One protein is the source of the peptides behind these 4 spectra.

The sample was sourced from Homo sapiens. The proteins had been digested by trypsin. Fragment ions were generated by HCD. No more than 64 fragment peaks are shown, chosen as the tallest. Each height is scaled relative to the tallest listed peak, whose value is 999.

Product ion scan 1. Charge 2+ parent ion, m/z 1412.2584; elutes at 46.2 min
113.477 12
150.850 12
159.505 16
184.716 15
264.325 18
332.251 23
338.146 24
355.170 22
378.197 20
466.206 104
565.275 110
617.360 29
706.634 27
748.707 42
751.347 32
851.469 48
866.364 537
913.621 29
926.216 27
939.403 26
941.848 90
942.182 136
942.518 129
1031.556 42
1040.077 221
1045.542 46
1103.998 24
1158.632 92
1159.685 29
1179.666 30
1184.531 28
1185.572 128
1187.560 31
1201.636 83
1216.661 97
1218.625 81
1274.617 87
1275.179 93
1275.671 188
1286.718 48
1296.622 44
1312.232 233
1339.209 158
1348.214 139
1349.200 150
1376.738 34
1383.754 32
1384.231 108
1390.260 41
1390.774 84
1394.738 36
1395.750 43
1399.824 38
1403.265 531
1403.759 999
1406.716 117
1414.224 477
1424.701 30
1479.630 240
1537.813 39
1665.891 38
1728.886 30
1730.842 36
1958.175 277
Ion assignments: {"338.146": "b3", "466.206": "b4", "565.275": "b5", "617.360": "y5", "751.347": "b7", "851.469": "y7", "866.364": "b8", "1045.542": "y9", "1158.632": "y10", "1179.666": "y21^2+", "1218.625": "b22^2+", "1275.179": "b23^2+", "1275.671": "b23^2+ 13C", "1286.718": "y11", "1296.622": "b12", "1312.232": "y23^2+", "1339.209": "b24^2+", "1376.738": "y24^2+", "1399.824": "y12", "1403.265": "parent-H2O^2+", "1403.759": "parent-NH3^2+", "1406.716": "b13-H2O", "1424.701": "b13", "1537.813": "b14", "1665.891": "b15", "1958.175": "y17"}
Matches: {"AEHQVGEDGFLLKIKLGHYATQLQK": "99%"}

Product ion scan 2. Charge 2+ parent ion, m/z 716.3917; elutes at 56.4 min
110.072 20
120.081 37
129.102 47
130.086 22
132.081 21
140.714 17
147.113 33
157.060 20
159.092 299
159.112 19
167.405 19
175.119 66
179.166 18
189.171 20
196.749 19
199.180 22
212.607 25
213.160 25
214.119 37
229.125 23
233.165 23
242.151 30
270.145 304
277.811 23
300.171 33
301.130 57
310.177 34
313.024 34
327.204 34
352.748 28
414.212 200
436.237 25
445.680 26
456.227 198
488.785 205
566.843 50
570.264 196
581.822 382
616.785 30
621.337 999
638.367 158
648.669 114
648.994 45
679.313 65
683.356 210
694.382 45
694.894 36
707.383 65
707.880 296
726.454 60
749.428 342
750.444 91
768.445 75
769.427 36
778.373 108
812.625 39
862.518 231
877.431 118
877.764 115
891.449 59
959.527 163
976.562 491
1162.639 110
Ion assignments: {"120.081": "imm. F", "157.060": "b1", "159.092": "imm. W", "175.119": "y1", "242.151": "a2", "270.145": "b2", "300.171": "int(LW)", "301.130": "int(WN)", "414.212": "int(LWN)", "456.227": "b3", "488.785": "y8^2+", "570.264": "b4", "581.822": "y9^2+", "621.337": "y5", "638.367": "y10^2+", "683.356": "b5", "707.383": "parent-H2O^2+", "707.880": "parent-NH3^2+", "749.428": "y6", "862.518": "y7", "959.527": "y8-NH3", "976.562": "y8", "1162.639": "y9"}
Matches: {"[Acetyl]-NLWNLKPFTTR": "99%"}

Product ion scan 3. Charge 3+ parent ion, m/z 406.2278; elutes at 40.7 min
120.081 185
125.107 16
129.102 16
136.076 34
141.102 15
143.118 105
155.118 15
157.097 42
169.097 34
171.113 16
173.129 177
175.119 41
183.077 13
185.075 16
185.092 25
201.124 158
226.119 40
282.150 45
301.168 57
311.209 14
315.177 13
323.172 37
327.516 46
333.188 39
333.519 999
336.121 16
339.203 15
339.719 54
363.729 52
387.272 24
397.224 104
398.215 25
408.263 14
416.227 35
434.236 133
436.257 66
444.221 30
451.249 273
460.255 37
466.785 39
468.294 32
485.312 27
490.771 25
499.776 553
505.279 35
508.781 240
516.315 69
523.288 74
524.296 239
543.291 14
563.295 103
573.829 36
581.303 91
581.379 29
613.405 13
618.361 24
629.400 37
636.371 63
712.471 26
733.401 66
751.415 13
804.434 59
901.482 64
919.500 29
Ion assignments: {"120.081": "imm. F", "141.102": "int(PA-CO)", "143.118": "int(GL-CO)", "157.097": "int(SP-CO)", "169.097": "int(PA)", "171.113": "int(GL)", "173.129": "a2", "175.119": "y1", "185.092": "int(SP)", "201.124": "b2", "226.119": "int(PAG)", "282.150": "y5-H2O^2+", "315.177": "y3-H2O", "323.172": "int(PPAG)", "333.188": "y3", "339.203": "int(PAGL)", "416.227": "y4-H2O", "434.236": "y4", "436.257": "int(PPAGL)", "451.249": "y9-H2O^2+", "460.255": "y9^2+", "499.776": "y10-H2O^2+", "505.279": "b6-H2O", "508.781": "y10^2+", "523.288": "b6", "543.291": "y11-H2O^2+", "563.295": "y5-H2O", "581.303": "y5", "618.361": "b7-H2O", "636.371": "b7", "733.401": "y7-H2O", "751.415": "y7", "804.434": "y8-H2O", "901.482": "y9-H2O", "919.500": "y9"}
Matches: {"LSPPAGLFTSAR": "99%"}

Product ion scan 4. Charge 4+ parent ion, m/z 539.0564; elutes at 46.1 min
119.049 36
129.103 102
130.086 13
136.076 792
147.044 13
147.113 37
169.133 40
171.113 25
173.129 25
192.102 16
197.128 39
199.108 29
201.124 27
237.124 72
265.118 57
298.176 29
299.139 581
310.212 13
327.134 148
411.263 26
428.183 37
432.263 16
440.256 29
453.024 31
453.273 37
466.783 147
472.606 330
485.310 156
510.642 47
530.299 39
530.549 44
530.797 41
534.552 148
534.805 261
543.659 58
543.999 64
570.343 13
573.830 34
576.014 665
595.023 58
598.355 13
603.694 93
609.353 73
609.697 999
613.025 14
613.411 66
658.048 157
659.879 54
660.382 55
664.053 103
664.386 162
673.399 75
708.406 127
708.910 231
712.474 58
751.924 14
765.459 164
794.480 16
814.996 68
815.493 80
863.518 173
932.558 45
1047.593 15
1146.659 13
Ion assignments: {"129.103": "y1-H2O", "130.086": "y1-NH3", "136.076": "imm. Y", "147.113": "y1", "169.133": "int(PV-CO)", "171.113": "int(AV)", "197.128": "int(PV)", "199.108": "int(TP)", "237.124": "int(YT-CO)", "265.118": "int(YT)", "298.176": "int(TPV)", "299.139": "a2", "310.212": "int(PVL)", "327.134": "b2", "411.263": "int(TPVL)", "428.183": "b3", "432.263": "y16^4+", "466.783": "y8^2+", "485.310": "y4", "510.642": "y14^3+", "534.552": "parent-H2O^4+", "534.805": "parent-NH3^4+", "543.659": "y15^3+", "573.830": "y10^2+", "576.014": "y16^3+", "609.353": "y11^2+", "609.697": "y17^3+", "613.411": "y5", "664.053": "y18^3+", "664.386": "y12-H2O^2+", "673.399": "y12^2+", "708.910": "y13^2+", "712.474": "y6", "765.459": "y14^2+", "814.996": "y15^2+", "815.493": "y15^2+ 13C", "863.518": "y16^2+", "932.558": "y8", "1047.593": "y9", "1146.659": "y10"}
Matches: {"YYTPVLAKAVDGYVKPQIK": "99%"}

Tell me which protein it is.
Signal transducer and activator of transcription 5A (STAT5A, P42229).

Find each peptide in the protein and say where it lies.
AEHQVGEDGFLLKIKLGHYATQLQK (72-96), NLWNLKPFTTR (639-649), YYTPVLAKAVDGYVKPQIK (682-700), LSPPAGLFTSAR (779-790).

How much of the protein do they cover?
67/794 residues (8%).